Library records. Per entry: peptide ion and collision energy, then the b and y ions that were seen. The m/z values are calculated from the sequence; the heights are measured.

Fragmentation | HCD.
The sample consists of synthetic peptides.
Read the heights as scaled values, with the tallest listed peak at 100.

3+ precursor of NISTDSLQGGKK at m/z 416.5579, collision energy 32
416.73, 100% [y8++]
389.25, 54% [y4]
510.77, 51% [y10++]
832.45, 50% [y8]
416.21, 47% [b4]
147.11, 31% [y1]
517.31, 29% [y5]
717.43, 27% [y7]
467.25, 25% [y9++]
228.13, 21% [b2]
630.39, 11% [y6]
359.22, 11% [y7++]
332.23, 6% [y3]
275.21, 6% [y2]
315.17, 5% [b3]
933.50, 4% [y9]
567.31, 4% [y11++]
259.16, 3% [y5++]

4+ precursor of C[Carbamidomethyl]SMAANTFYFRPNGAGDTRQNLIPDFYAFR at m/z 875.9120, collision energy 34
820.93, 100% [y13++]
703.36, 40% [y5]
248.07, 39% [b2]
379.11, 36% [b3]
175.12, 35% [y1]
915.44, 30% [y7]
1041.51, 29% [y27+++]
1076.53, 27% [y19++]
1017.83, 20% [y26+++]
994.15, 12% [y25+++]
922.46, 12% [y23+++]
1060.49, 8% [b28+++]
1028.52, 7% [y8]
1663.76, 7% [b29++]

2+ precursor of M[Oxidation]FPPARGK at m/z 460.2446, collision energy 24
625.38, 100% [y6]
313.19, 46% [y6++]
295.11, 29% [b2]
147.11, 11% [y1]
528.33, 10% [y5]
392.16, 3% [b3]
716.35, 3% [b6]
772.45, 2% [y7]

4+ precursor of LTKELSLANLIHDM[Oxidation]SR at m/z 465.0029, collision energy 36
661.27, 100% [y5]
331.14, 57% [y5++]
774.36, 43% [y6]
524.21, 35% [y4]
536.76, 27% [y9++]
409.19, 22% [y3]
387.68, 20% [y6++]
672.39, 20% [b6]
215.14, 18% [b2]
472.28, 16% [b4]
501.25, 14% [y8++]
175.12, 10% [y1]
887.44, 9% [y7]
593.31, 8% [y10++]
444.22, 7% [y7++]
1072.52, 7% [y9]
262.15, 7% [y2]
343.23, 6% [b3]
1001.48, 6% [y8]
636.82, 5% [y11++]
693.36, 3% [y12++]
785.48, 3% [b7]
585.36, 2% [b5]

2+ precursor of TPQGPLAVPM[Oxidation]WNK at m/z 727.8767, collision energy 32
691.32, 100% [y5]
1128.59, 25% [y10]
764.43, 21% [b8]
790.39, 19% [y6]
384.19, 19% [b4]
1071.57, 19% [y9]
677.35, 19% [y12++]
199.11, 15% [b2]
261.16, 14% [y2]
447.24, 14% [y3]
861.43, 13% [y7]
665.36, 9% [b7]
147.11, 8% [y1]
327.17, 8% [b3]
1256.65, 3% [y11]
974.51, 3% [y8]
628.83, 2% [y11++]
594.27, 2% [y4]
564.80, 1% [y10++]
1194.60, 1% [b11]
594.32, 1% [b6]

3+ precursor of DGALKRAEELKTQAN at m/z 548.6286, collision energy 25
133.06, 100% [y1]
756.41, 84% [b14++]
700.90, 70% [y12++]
644.35, 66% [y11++]
542.29, 65% [b10++]
606.34, 47% [b11++]
244.09, 38% [b3]
720.89, 38% [b13++]
204.10, 26% [y2]
173.06, 25% [b2]
580.31, 24% [y10++]
736.41, 18% [y13++]
421.23, 17% [b8++]
485.75, 12% [b9++]
656.86, 11% [b12++]
433.20, 7% [y4]
357.18, 6% [b4]

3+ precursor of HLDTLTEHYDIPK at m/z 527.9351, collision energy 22
669.82, 100% [b11++]
613.28, 97% [b10++]
666.33, 46% [y11++]
722.87, 36% [y12++]
244.17, 29% [y2]
357.25, 23% [y3]
251.15, 20% [b2]
474.23, 19% [b8++]
386.70, 18% [y6++]
635.34, 17% [y5]
772.40, 13% [y6]
608.81, 12% [y10++]
810.40, 7% [b7]
147.11, 7% [y1]
718.35, 6% [b12++]
501.75, 6% [y8++]
366.18, 6% [b3]
580.31, 5% [b5]